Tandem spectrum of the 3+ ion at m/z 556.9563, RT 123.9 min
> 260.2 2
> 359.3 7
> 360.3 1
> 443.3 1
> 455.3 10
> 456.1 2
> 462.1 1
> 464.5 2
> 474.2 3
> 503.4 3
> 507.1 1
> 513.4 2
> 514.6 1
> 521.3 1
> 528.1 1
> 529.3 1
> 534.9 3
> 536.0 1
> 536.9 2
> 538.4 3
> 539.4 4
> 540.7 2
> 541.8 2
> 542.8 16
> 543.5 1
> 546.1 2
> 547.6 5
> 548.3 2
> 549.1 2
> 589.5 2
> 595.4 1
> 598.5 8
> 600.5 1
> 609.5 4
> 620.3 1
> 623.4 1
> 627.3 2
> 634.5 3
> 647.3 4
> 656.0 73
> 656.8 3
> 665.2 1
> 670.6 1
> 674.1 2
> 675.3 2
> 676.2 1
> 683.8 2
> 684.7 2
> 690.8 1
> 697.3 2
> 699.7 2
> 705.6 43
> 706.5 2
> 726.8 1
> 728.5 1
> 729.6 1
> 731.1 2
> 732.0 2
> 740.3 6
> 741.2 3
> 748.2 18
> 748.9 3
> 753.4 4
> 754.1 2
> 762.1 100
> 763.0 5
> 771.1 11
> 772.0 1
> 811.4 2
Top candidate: [+43.0058]-FDRFMALRDDVLK
P(correct): 0.80
Alternatives: n/a
Assigned peaks: y3 359.3 | y3 13C 360.3 | y11(3+) 455.3 | y4 474.2 | b9(2+) 598.5 | b4 609.5 | b10(2+) 656.0 | b11(2+) 705.6 | b5 740.3 | b5 13C 741.2 | b12(2+) 762.1

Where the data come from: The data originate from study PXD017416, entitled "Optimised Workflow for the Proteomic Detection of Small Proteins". The sample is from Bacillus subtilis subsp. subtilis str. 168. Recorded for this sample: strain: 168 trp+; material: cells; extract: Lys-C digest; method: LTQ Orbitrap Elite, CID. Peptides were fragmented with CID. Expect fragment mass errors of up to 0.5 m/z.